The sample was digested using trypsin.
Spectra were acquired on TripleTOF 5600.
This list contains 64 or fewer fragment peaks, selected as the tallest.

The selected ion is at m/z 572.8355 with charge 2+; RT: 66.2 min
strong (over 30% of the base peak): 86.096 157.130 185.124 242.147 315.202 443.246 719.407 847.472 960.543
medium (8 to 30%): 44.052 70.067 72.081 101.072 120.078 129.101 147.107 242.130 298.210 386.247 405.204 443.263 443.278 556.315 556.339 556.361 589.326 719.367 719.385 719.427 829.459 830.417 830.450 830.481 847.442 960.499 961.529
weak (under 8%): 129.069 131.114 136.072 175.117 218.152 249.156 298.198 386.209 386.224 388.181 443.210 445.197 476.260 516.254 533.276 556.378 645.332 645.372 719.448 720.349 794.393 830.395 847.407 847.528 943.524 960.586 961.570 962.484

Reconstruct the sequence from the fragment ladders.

The neutral mass calculated from the precursor m/z 572.8355 and charge 2+ is 1143.656 Da.

We read the y series from the C-terminus, starting from water plus a proton (19.018):
y1 147.107: +128.089 = K
y2 218.152: +71.045 = A
y3 315.202: +97.050 = P
y4 386.247: +71.045 = A
y5 443.263: +57.016 = G
y6 556.339: +113.076 = L/I
y7 719.407: +163.068 = Y
y8 847.472: +128.065 = Q
y9 960.543: +113.071 = L/I
Subtracting the last y ion from MH+: 184.12 = tentatively A + L/I, order unknown

b series | from N-terminus | start H+ (1.007):
b2 185.124: +184.117 = tentatively A + L/I, order unknown
b3 298.210: +113.086 = L/I
b5 589.326: +291.116 = tentatively Q + Y, order unknown
b? 830.481: +241.155 = tentatively L/I + Q, order unknown
Delta (MH+ - H2O - last b): 296.17 = a stretch of undetermined residues

From these steps alone: [184.117 Da]LQYLGAPAK. L is written for L/I.

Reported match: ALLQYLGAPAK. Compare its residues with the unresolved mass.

AL accounts for the 184.117 gap (calc. 184.121).
The whole peptide comes to 1143.665 Da, against 1143.656 measured.

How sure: 99%
Matched peaks: 147.107 (y1 +K) | 218.152 (y2 +A) | 315.202 (y3 +P) | 386.247 (y4 +A) | 443.263 (y5 +G) | 556.339 (y6 +L) | 719.407 (y7 +Y) | 847.472 (y8 +Q) | 960.543 (y9 +L) | 185.124 (b2 +AL) | 298.210 (b3 +L) | 589.326 (b5 +QY) | 830.481 (b8 +LGA) | 129.101 (y1-H2O) | 830.450 (y8-NH3) | 943.524 (y9-NH3) | 157.130 (a2) | 129.069 (int. GA) | 242.147 (int. LQ) | 70.067 (immonium P) | 86.096 (immonium L/I) | 101.072 (immonium Q)